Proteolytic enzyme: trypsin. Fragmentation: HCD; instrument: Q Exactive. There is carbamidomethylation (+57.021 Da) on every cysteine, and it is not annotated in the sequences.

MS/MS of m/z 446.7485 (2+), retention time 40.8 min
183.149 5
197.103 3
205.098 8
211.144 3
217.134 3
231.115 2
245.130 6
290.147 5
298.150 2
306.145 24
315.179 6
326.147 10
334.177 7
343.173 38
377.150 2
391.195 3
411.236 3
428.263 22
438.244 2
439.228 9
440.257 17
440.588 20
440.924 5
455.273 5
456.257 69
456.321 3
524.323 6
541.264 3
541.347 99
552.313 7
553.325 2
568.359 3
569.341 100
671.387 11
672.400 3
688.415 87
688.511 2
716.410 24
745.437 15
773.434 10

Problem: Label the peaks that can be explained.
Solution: 197.103 = b2-NH3 | 205.098 = int FG | 306.145 = y3-H2O | 315.179 = a3 | 326.147 = b3-NH3 | 343.173 = b3 | 428.263 = a4 | 438.244 = b4-H2O | 439.228 = b4-NH3 | 456.257 = b4 | 541.347 = a5 | 552.313 = b5-NH3 | 569.341 = b5 | 688.415 = a6 | 716.410 = b6 | 745.437 = a7 | 773.434 = b7

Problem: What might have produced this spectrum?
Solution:
- RGELLFGT (98%)

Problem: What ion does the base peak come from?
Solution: The ion observed at m/z 569.341 is b5. It represents the first 5 residues (RGELL), charge 1+.

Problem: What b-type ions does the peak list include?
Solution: b3, b4, b5, b6 and b7.

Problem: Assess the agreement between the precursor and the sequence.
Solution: Calculated m/z 446.7480 implies an error of +1.2 ppm.